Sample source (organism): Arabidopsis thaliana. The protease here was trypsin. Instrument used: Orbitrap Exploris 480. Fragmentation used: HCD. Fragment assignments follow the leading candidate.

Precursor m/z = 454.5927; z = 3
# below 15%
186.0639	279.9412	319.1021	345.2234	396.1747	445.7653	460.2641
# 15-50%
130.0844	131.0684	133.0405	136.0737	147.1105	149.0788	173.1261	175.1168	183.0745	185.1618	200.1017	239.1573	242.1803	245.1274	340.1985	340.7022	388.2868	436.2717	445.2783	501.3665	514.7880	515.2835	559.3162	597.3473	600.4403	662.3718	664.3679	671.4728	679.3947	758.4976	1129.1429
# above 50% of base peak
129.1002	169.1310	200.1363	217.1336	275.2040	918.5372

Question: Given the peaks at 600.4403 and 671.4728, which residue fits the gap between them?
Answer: The gap is 71.0325, which matches alanine (A), residue mass 71.0371.

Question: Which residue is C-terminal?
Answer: Lysine [K].

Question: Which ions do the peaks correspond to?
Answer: a2 = 217.1336, y1-H2O = 129.1002, y8 = 918.5372, y2 = 275.2040, y7 = 758.4976, y4 = 501.3665, y1 = 147.1105, y5 = 600.4403, y3 = 388.2868, y9-NH3++ = 515.2835, y10++ = 559.3162, y6 = 671.4728, y9-H2O++ = 514.7880, b2 = 245.1274, imm(C(cam)) = 133.0405, y1-NH3 = 130.0844, int C(cam)SA = 319.1021

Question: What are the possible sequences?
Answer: IMAQC(cam)SAVLLKK (very high)